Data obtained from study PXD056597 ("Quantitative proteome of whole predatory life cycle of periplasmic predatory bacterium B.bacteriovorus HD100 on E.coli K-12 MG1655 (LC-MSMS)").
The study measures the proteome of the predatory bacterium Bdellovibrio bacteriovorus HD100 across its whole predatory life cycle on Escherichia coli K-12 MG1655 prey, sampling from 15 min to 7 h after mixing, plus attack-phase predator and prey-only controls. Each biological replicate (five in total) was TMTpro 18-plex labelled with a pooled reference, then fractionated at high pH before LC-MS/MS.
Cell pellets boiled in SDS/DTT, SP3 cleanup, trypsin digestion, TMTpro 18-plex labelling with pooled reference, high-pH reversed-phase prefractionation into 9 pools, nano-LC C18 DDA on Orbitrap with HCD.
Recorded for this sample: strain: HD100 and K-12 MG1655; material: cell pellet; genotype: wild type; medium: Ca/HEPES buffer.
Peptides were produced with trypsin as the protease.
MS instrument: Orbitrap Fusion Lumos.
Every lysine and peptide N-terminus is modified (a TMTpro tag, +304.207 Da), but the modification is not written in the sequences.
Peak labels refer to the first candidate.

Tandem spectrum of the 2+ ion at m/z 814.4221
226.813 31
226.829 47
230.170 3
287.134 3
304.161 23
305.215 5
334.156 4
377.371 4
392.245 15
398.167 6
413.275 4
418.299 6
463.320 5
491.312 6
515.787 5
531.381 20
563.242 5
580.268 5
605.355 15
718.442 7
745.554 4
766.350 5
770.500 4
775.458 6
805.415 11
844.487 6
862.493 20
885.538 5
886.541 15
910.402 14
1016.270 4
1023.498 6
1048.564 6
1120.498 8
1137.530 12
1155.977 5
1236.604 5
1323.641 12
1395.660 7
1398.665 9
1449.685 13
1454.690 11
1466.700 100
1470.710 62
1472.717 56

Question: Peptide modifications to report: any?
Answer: No, none.

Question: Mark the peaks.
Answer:
* 287.13 = y2-NH3
* 304.16 = y2
* 305.22 = whole tag
* 392.25 = b1
* 463.32 = a2
* 491.31 = b2
* 563.24 = y4-NH3
* 580.27 = y4
* 605.36 = b3
* 718.44 = b4
* 766.35 = y5
* 775.46 = b5
* 805.42 = precursor-H2O^2+
* 844.49 = b6-H2O
* 862.49 = b6
* 910.40 = y7
* 1023.50 = y8
* 1048.56 = b7
* 1120.50 = y9-NH3
* 1137.53 = y9
* 1236.60 = y10

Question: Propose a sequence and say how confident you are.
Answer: SVNLGSWFEER
Assignment confidence: high, 99%

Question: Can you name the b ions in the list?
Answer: b1, b2, b3, b4, b5, b6 and b7.

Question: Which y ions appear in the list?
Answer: y2, y4, y5, y7, y8, y9 and y10.